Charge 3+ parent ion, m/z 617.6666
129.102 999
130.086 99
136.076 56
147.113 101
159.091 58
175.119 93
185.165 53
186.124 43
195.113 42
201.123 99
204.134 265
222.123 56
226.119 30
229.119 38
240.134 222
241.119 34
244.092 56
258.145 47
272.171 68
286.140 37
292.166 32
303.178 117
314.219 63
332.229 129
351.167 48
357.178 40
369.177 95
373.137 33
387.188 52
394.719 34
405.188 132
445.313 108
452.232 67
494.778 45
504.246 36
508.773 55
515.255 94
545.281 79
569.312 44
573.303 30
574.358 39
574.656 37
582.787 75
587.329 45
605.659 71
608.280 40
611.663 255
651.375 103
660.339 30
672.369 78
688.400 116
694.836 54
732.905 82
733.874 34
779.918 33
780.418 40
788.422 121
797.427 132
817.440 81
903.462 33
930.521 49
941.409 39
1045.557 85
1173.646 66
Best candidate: EKEYKKDLENEIKGK
Probability correct: 99%
Modifications: none; Molecular formula: C81H135N21O28; Precursor error: -0.3 ppm; Intensity explained: 71%; Bond coverage: 14 of 14; Residues the ladder does not order: none
Peak assignments:
129.10 y1-H2O
130.09 y1-NH3
136.08 Y immonium
147.11 y1
186.12 y2-H2O
201.12 internal DL-CO
204.13 y2
229.12 internal DL
240.13 b2-H2O
241.12 b2-NH3
244.09 internal EN
258.15 b2
292.17 internal YK
314.22 y3-H2O
332.23 y3
357.18 internal LEN
369.18 b3-H2O
373.14 internal ENE
387.19 b3
394.72 b6-H2O^2+
445.31 y4
452.23 b7-H2O^2+
508.77 b8-H2O^2+
574.36 y5
574.66 y14^3+
587.33 y10^2+
611.66 precursor-H2O^3+
651.38 y11^2+
660.34 b5-H2O
688.40 y6
694.84 b11-H2O^2+
732.91 y12^2+
797.43 y13^2+
817.44 y7
903.46 b7-H2O
930.52 y8
1045.56 y9
1173.65 y10

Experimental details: Organism(s): Homo sapiens. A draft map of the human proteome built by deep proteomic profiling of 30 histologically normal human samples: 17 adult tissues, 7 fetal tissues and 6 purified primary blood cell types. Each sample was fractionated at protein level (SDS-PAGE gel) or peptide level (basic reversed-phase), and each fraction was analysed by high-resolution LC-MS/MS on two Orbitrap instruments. Digestion protease: trypsin. MS/MS fragmentation: HCD.